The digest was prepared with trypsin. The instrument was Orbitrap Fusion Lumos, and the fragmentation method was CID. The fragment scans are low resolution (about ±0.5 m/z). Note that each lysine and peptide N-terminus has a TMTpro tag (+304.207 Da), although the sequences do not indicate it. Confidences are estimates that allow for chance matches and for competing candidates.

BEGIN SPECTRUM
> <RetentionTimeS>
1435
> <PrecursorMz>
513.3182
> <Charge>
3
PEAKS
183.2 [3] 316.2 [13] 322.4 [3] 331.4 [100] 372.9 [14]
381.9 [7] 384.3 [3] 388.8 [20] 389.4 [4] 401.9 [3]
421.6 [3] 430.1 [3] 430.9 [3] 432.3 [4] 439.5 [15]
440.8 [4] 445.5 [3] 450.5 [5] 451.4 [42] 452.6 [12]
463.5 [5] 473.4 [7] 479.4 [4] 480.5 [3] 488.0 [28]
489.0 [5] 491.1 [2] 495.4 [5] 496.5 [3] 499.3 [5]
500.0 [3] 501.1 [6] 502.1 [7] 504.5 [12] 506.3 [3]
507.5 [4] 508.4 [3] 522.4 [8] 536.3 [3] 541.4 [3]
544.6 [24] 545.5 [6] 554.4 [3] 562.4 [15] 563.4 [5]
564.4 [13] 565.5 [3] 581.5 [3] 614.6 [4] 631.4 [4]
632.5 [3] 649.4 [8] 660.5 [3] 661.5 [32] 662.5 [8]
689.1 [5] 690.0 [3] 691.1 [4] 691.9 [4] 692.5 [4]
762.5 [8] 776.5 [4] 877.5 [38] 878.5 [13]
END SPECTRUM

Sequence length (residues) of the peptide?
Residues: 9.

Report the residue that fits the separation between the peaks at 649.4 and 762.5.
A difference of 113.1 is observed; it matches leucine or isoleucine (L/I), residue mass 113.1.

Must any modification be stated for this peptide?
None.

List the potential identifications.
SAVSLDPIK - high, 99%

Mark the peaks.
316.2 = b4-H2O(2+), 331.4 = y3(2+), 372.9 = b5-H2O(2+), 388.8 = y4(2+), 439.5 = b6(2+), 451.4 = y1, 452.6 = y1+i, 463.5 = b2, 488.0 = b7(2+), 544.6 = b8(2+), 562.4 = b3, 563.4 = b3+i, 564.4 = y2, 565.5 = y2+i, 631.4 = b4-H2O, 649.4 = b4, 661.5 = y3, 662.5 = y3+i, 762.5 = b5, 776.5 = y4, 877.5 = b6, 878.5 = b6+i

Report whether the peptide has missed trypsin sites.
No missed sites.

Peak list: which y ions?
y1, y2, y3 and y4.

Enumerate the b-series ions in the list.
b2, b3, b4, b5, b6, b7 and b8.

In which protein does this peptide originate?
Serine-threonine kinase receptor-associated protein (STRAP, Q9Y3F4), residues 210 to 218.